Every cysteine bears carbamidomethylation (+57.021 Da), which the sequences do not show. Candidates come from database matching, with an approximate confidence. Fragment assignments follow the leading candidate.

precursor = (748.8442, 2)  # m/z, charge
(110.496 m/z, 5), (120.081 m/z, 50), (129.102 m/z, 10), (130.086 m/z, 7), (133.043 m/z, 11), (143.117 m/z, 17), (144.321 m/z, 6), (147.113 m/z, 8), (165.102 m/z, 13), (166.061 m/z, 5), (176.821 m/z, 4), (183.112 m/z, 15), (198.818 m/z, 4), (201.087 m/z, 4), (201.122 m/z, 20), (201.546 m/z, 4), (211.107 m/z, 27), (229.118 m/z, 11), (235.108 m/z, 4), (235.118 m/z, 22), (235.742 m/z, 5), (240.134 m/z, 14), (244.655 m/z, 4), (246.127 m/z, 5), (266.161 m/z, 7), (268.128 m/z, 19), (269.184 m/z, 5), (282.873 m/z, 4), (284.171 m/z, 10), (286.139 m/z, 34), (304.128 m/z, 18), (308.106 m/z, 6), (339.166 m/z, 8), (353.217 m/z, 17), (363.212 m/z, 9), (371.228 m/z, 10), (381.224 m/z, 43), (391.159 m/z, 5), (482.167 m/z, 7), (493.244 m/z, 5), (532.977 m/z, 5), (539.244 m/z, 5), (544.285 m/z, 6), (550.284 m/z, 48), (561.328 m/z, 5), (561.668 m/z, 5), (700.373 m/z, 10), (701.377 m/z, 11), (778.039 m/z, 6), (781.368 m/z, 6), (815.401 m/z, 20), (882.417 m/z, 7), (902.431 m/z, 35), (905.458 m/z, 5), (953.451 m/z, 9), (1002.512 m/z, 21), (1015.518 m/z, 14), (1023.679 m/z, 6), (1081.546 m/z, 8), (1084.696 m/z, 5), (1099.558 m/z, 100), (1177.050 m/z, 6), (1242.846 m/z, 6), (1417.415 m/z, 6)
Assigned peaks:
mz,ion
120.081,F immonium
381.224,y3
902.431,y8
815.401,y7
304.128,b3-18
1015.518,y9
133.043,C(cam) immonium
284.171,y2
700.373,y6
129.102,y1-18
363.212,y3-18
147.113,y1
266.161,y2-18
482.167,b4
130.086,y1-17
544.285,y4
First choice: SSFCLSN[Deamidated]GVYPHK (very high)
Matched intensity: 32%
Bond coverage: 8 of 12

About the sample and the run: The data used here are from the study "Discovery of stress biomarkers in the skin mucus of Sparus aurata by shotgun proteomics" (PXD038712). Species sampled: Sparus aurata. Recorded for this sample: material: skin mucus; treatment: hypoxia. Protease for the digest: trypsin. Instrument = Q Exactive.